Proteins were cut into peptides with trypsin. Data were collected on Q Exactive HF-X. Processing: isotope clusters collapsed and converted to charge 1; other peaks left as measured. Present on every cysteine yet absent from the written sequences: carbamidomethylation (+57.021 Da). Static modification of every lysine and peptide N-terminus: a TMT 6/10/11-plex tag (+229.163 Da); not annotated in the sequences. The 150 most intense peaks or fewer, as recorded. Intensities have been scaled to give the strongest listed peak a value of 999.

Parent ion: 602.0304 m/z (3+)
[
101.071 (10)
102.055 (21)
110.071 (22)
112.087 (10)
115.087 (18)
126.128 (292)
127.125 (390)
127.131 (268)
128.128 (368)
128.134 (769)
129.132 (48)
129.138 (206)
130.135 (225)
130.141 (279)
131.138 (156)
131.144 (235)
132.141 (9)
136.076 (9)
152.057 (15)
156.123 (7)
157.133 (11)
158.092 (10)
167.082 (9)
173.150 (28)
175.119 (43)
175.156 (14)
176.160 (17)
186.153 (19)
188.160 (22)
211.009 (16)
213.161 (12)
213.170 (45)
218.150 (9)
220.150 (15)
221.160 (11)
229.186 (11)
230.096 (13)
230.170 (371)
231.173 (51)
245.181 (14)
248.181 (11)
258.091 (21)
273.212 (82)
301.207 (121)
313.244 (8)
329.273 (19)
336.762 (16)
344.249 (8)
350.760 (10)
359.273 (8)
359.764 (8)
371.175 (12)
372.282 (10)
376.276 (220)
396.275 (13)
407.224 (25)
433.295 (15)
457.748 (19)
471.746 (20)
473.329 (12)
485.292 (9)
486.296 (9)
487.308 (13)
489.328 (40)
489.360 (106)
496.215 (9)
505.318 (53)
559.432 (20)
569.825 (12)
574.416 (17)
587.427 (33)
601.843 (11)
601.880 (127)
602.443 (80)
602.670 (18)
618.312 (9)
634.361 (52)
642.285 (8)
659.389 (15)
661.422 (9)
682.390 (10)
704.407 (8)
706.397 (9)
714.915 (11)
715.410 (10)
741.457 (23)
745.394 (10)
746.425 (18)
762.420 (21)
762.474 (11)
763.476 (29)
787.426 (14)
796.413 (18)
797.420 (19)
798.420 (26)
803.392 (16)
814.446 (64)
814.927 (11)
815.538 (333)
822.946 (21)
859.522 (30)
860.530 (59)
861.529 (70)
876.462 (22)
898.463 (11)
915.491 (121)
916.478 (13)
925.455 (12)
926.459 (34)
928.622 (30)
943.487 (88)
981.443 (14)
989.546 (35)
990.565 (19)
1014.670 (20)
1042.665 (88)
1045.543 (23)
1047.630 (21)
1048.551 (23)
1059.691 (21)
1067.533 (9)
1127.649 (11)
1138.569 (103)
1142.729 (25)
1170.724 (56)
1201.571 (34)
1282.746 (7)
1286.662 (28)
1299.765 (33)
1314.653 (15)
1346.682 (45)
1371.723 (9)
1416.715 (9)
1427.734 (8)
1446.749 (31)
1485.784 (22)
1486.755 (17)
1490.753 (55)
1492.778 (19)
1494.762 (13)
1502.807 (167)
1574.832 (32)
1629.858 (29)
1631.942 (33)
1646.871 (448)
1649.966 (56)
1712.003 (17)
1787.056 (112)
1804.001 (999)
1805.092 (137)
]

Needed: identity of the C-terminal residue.
K (lysine).

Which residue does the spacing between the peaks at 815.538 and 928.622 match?
With a residue mass of 113.084, leucine or isoleucine (L/I) matches the gap of 113.084.

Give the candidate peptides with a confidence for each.
KLDLNQEEK
Certainty: 99%

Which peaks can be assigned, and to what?
Imm-Q at 101.071 | Imm-E at 102.055 | reporter at 126.128 | reporter at 127.125 | reporter at 127.131 | reporter at 128.128 | reporter at 128.134 | reporter at 129.132 | reporter at 129.138 | reporter at 130.135 | reporter at 130.141 | reporter at 131.138 | reporter at 131.144 | reporter M+1 at 132.141 | cleaved tag at 230.170 | cleaved tag M+1 at 231.173 | b2^2 at 350.760 | y1 at 376.276 | y2-H2O at 487.308 | y2 at 505.318 | a1 at 559.432 | b1 at 587.427 | y3 at 634.361 | b8-NH3^2 at 706.397 | b8^2 at 714.915 | b8^2 M+1 at 715.410 | y4-NH3 at 745.394 | y4 at 762.420 | b3 at 815.538 | y5 at 876.462 | b4 at 928.622 | y6 at 989.546 | a5 at 1014.670 | b5 at 1042.665 | a6 at 1142.729 | b6 at 1170.724 | b7-NH3 at 1282.746 | b7 at 1299.765

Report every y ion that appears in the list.
y1, y2, y3, y4, y5 and y6.